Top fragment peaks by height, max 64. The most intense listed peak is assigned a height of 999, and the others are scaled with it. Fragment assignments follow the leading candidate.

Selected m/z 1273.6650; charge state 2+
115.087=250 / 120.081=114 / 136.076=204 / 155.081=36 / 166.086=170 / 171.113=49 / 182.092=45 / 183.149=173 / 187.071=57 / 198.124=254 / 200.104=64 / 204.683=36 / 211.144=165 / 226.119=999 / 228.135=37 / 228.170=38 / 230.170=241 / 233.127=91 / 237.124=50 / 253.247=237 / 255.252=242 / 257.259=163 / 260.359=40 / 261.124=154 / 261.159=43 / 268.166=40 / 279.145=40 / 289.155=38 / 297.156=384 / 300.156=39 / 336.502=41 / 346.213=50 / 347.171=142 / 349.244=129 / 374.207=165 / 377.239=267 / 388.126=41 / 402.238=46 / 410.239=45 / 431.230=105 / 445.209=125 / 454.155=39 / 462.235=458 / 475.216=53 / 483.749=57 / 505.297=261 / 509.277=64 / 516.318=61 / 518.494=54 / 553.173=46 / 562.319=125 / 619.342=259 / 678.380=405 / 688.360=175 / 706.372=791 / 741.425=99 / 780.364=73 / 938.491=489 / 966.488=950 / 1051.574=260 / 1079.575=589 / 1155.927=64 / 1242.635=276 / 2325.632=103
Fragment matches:
- 120.081: F immonium
- 136.076: Y immonium
- 166.086: y1
- 171.113: internal GL
- 183.149: internal PL-CO
- 187.071: internal GE
- 198.124: internal PQ-CO
- 200.104: internal QA
- 211.144: internal PL
- 226.119: internal PQ
- 228.135: internal GLG
- 230.170: cleaved tag
- 233.127: internal PY-CO
- 237.124: y2
- 261.124: internal PY
- 297.156: internal PQA
- 300.156: internal LGE
- 347.171: y3-H2O
- 349.244: a1
- 374.207: internal PYI
- 377.239: b1
- 410.239: internal LPQA
- 431.230: internal PLYG
- 445.209: y4-NH3
- 462.235: y4
- 505.297: b2
- 562.319: b3
- 619.342: b4
- 678.380: a5
- 688.360: b5-H2O
- 706.372: b5
- 938.491: a7
- 966.488: b7
- 1051.574: a8
- 1079.575: b8
- 1242.635: b9
Assignment: [+229.1629]-FQGGSPYIYPLYGLGELPQAF
Est. probability: 99%
Modified residues: a TMT 6/10/11-plex tag on the N-terminus | Formula: C121[13C]4H177N24[15N]O32 | Monoisotopic mass: 2545.3096 Da | Error: +2.3 ppm | Explained intensity: 81% | Observed mass: 2545.315 Da | Order taken from the database: P6-Y7, P10-L17, P18-Q19

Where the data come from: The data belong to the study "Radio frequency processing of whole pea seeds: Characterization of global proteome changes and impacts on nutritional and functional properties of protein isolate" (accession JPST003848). The sample analysed here came from Lathyrus oleraceus subsp. oleraceus. Recorded for this sample: material: seed protein isolate. The digesting enzyme was trypsin. Instrument: Q Exactive.